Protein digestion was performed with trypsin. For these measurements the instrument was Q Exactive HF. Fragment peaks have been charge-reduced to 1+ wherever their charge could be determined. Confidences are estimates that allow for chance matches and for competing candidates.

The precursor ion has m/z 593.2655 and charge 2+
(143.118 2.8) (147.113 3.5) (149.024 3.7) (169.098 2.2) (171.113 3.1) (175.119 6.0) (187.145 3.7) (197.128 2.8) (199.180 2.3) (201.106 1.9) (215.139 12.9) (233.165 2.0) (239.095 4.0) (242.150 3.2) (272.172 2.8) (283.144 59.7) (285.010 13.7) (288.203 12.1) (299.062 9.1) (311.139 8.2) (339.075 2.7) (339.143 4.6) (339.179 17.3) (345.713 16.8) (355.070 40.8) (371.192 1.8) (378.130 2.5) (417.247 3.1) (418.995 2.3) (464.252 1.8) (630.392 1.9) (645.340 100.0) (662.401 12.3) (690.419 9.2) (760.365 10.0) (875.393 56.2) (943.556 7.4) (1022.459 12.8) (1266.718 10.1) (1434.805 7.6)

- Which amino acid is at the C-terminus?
  It is arginine (R).

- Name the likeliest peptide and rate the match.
  YFDDPMELR
Confidence: 99%
Alternative assignments: nothing close

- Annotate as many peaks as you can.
  y1 (175.119), y2 (288.203), y3 (417.247), y5 (645.340), y6 (760.365), y7 (875.393), y8 (1022.459), b2 (311.139), a2 (283.144), internal FDD (378.130)

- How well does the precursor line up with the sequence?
  Theoretical m/z = 593.2659, thus error = -0.6 ppm.

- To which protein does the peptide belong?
  ADP-ribosylation factor GTPase-activating protein 3 (Arfgap3, Q9D8S3), residues 363 to 371.

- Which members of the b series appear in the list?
  b2.